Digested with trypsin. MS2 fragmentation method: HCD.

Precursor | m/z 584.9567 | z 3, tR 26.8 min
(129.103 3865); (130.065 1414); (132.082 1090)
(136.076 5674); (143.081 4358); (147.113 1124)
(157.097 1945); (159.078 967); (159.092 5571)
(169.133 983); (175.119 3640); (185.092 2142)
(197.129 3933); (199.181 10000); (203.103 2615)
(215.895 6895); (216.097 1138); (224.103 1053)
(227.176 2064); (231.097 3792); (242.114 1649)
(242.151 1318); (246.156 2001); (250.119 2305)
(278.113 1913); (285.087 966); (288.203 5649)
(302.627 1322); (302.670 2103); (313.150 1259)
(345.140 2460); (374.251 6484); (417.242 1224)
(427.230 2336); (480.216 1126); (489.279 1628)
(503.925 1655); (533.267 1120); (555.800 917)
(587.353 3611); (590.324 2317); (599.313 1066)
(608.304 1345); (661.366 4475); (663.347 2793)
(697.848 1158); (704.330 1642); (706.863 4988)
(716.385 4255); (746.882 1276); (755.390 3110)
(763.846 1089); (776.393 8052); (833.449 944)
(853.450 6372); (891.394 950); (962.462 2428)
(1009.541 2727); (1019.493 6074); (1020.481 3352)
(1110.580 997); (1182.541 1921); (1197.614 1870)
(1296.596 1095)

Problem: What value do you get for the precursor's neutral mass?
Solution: The neutral mass is 1751.848 Da, from (m/z − 1.00728) × 3.

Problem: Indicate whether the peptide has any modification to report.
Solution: No, there is none to report.

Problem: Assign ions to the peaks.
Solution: 147.11 y1 +K, 374.25 y3 +AR, 489.28 y4 +D, 590.32 y5 +T, 661.37 y6 +A, 776.39 y7 +D, 962.46 y8 +W, 1019.49 y9 +G, 1182.54 y10 +Y, 1296.60 y11 +N, 763.85 y13 2+ +TE, 227.18 b2 +IL, 129.10 y1-H2O, 704.33 y12-H2O 2+, 199.18 a2, 345.14 internal-TEN, 136.08 imm Y, 159.09 imm W

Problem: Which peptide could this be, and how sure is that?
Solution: ILTENYGWDATDARK
How sure: firm, 99%
Another precursor seems to contribute: AAVPSGASTGVHEAVELR (3+), giving 143.08 b2, 175.12 y1, 242.15 b3, 288.20 y2, 417.24 y3, 587.35 y5, 853.45 y7, 1009.54 y9